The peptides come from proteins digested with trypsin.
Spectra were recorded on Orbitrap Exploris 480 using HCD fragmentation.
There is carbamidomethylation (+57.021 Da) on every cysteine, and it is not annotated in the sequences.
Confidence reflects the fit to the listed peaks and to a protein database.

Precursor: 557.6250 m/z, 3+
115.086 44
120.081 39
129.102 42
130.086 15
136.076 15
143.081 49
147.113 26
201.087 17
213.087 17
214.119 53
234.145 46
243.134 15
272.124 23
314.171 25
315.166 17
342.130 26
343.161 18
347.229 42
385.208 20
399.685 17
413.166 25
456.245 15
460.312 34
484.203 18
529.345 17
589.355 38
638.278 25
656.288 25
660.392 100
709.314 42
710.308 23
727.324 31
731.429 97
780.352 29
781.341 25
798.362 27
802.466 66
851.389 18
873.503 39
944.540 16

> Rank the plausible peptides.
VNTPDEAAAAAAEILSK - 0.99

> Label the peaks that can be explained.
115.09 AA-CO internal, 129.10 y1-H2O, 130.09 y1-NH3, 143.08 AA internal, 147.11 y1, 201.09 EA internal, 213.09 PD internal, 214.12 b2, 234.15 y2, 243.13 EI internal, 272.12 EAA internal, 314.17 AEI internal, 315.17 b3, 342.13 PDE internal, 343.16 EAAA internal, 347.23 y3, 385.21 AAEI internal, 413.17 PDEA internal, 460.31 y4, 484.20 PDEAA internal, 589.36 y5, 638.28 b6-H2O, 656.29 b6, 660.39 y6, 709.31 b7-H2O, 727.32 b7, 731.43 y7, 780.35 b8-H2O, 781.34 b8-NH3, 798.36 b8, 802.47 y8, 851.39 b9-H2O, 873.50 y9, 944.54 y10